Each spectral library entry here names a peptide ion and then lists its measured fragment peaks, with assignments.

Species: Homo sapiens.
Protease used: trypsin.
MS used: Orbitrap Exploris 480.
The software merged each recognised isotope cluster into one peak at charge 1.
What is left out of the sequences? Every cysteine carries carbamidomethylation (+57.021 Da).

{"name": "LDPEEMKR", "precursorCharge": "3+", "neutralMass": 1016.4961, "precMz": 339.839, "ions": [[789.396, 100, "y(6)"], [692.342, 27, "y(5)"], [514.356, 24], [129.103, 19], [136.076, 19], [563.300, 19, "y(4)"], [904.431, 14, "y(7)"], [677.429, 14], [448.236, 12], [201.124, 12, "a(2)"], [175.120, 11, "y(1)"], [183.114, 10], [120.081, 9], [229.119, 7, "b(2)"], [199.109, 7, "internal PE-CO"], [674.335, 7, "y(5)-H2O"], [227.104, 6, "internal PE"], [197.130, 6], [147.114, 6], [288.204, 5], [519.271, 5], [110.072, 5], [374.241, 4], [386.200, 4, "y(6)-H2O(2+)"], [434.257, 4, "y(3)"], [654.374, 4], [143.119, 4], [236.151, 4], [915.487, 4], [257.182, 4], [377.192, 4], [240.137, 3], [1157.648, 3], [416.305, 3], [262.665, 3], [130.087, 3], [999.548, 3], [513.354, 3], [369.181, 3], [330.701, 3], [514.299, 3], [632.363, 2], [157.135, 2], [185.094, 2, "internal DP-CO"], [235.146, 2], [479.232, 2], [443.720, 2], [133.044, 2], [403.199, 2], [213.089, 2, "internal DP"], [218.151, 2], [303.216, 2, "y(2)"], [353.221, 2], [366.542, 2], [329.685, 2], [761.406, 2], [374.688, 2], [346.677, 2, "y(5)(2+)"], [227.147, 2], [141.104, 2], [169.135, 2], [249.098, 2], [112.088, 2, "R-NH3 immonium"], [482.318, 2]]}
Confidence in the match: 99%